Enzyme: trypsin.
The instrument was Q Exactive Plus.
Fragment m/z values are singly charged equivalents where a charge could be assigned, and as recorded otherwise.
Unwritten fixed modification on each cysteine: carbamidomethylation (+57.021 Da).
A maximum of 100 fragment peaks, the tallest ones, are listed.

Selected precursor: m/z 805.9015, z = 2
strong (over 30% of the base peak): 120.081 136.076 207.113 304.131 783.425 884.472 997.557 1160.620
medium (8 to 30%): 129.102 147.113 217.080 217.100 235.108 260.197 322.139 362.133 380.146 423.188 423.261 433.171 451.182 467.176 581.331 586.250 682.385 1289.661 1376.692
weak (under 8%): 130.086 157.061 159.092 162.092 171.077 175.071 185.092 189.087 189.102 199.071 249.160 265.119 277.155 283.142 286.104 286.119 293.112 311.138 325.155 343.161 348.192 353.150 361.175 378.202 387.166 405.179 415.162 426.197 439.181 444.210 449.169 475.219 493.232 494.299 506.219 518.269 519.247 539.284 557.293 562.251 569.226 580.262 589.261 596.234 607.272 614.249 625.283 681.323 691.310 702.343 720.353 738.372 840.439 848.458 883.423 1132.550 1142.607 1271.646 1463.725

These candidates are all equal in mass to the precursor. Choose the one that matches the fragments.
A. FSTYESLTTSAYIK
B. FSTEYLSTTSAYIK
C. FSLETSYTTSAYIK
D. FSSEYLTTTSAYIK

Option: D; peptide: FSSEYLTTTSAYIK. Series b and y, matched ions: 10 for A, 10 for B, 11 for C and 16 for D.

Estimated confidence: 99%
Assignments: 147.113 y1 +K, 260.197 y2 +I, 423.261 y3 +Y, 494.299 y4 +A, 581.331 y5 +S, 783.425 y7 +TT, 884.472 y8 +T, 997.557 y9 +L, 1160.620 y10 +Y, 1289.661 y11 +E, 1376.692 y12 +S, 1463.725 y13 +S, 235.108 b2 +FS, 322.139 b3 +S, 451.182 b4 +E, 614.249 b5 +Y, 129.102 y1-H2O, 130.086 y1-NH3, 1142.607 y10-H2O, 1271.646 y11-H2O, 304.131 b3-H2O, 433.171 b4-H2O, 596.234 b5-H2O, 207.113 a2, 423.188 a4, 586.250 a5, 157.061 int(SS-H2O), 171.077 int(TS-H2O), 175.071 int(SS), 189.087 int(TS), 199.071 int(SE-H2O), 217.080 int(SE), 249.160 int(YL-CO), 265.119 int(EY-CO), 277.155 int(YL), 293.112 int(EY), 348.192 int(AYI), 362.133 int(SEY-H2O), 378.202 int(YLT), 380.146 int(SEY), 467.176 int(SSEY), 493.232 int(SEYL), 120.081 immonium F, 136.076 immonium Y